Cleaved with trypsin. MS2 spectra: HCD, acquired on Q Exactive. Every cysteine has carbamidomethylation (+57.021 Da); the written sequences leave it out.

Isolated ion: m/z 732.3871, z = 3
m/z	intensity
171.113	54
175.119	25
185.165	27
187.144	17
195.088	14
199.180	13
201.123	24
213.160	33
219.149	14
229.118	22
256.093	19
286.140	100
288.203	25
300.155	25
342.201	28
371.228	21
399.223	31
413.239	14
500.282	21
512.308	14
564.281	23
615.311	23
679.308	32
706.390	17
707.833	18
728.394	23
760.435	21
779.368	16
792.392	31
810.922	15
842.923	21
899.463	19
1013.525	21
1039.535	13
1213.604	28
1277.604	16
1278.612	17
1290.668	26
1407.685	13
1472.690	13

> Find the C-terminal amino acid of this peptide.
Arginine, R.

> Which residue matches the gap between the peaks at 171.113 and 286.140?
The gap comes to 115.027. The residue that fits is aspartate (D), residue mass 115.027.

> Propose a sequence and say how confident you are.
VADLIVLGHGDAEILDM[Oxidation]EIR
Probability correct: 99%

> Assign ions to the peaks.
175.119 is y1, 288.203 is y2, 564.281 is y4, 679.308 is y5, 792.392 is y6, 1277.604 is y11, 707.833 is y12^2+, 171.113 is b2, 286.140 is b3, 399.223 is b4, 512.308 is b5, 1290.668 is b13, 500.282 is y4-CH4SO, 615.311 is y5-CH4SO, 728.394 is y6-CH4SO, 1213.604 is y11-CH4SO, 1407.685 is y13-CH4SO, 1039.535 is y19-H2O^2+, 371.228 is a4, 185.165 is internal-IV-CO, 195.088 is internal-GH, 201.123 is internal-DL-CO, 213.160 is internal-IV, 229.118 is internal-DL, 300.155 is internal-ADL, 342.201 is internal-DLI, 413.239 is internal-ADLI, 1278.612 is y11 M+1

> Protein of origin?
Trk system potassium uptake protein TrkA homolog (trkA, O27333, Methanothermobacter thermautotrophicus), residues 135 to 154.

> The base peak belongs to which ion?
The ion observed at m/z 286.140 is b3. It represents the first 3 residues (VAD), charge 1+.

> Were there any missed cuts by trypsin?
No missed sites.